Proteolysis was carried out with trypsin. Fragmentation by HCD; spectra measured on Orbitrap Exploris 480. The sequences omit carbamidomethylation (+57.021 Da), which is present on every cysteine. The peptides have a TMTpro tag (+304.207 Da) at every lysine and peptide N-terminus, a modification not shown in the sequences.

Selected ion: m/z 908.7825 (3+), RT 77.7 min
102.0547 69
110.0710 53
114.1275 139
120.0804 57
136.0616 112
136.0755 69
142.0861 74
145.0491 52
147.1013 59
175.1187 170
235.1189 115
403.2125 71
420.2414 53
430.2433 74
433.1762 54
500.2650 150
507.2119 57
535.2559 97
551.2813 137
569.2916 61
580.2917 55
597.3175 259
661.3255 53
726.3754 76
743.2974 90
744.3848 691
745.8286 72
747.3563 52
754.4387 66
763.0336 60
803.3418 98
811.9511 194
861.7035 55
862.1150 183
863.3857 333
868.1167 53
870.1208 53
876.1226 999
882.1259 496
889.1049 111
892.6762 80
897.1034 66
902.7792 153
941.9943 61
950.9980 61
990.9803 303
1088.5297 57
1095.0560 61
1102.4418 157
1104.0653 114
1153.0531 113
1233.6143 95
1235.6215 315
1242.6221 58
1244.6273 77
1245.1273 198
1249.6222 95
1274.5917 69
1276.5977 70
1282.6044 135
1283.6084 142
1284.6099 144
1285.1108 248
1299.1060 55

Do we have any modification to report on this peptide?
Yes. On the peptide: phosphorylation on Y10.

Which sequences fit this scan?
* DEAGLREKDY[Phospho]DFPPPMR [0.99]

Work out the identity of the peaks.
m/z 175.1187: y1
m/z 403.2125: y3
m/z 500.2650: y4
m/z 597.3175: y5
m/z 744.3848: y6
m/z 1102.4418: y8
m/z 1088.5297: y15++
m/z 1153.0531: y16++
m/z 420.2414: b1
m/z 754.4387: b8++
m/z 811.9511: b9++
m/z 990.9803: b11++
m/z 580.2917: y5-NH3
m/z 876.1226: parent-H3PO4+++
m/z 902.7792: parent-H2O+++
m/z 102.0547: imm. E
m/z 120.0804: imm. F
m/z 136.0755: imm. Y

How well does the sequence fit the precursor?
Since the calculated m/z is 908.7831, the error works out to -0.7 ppm.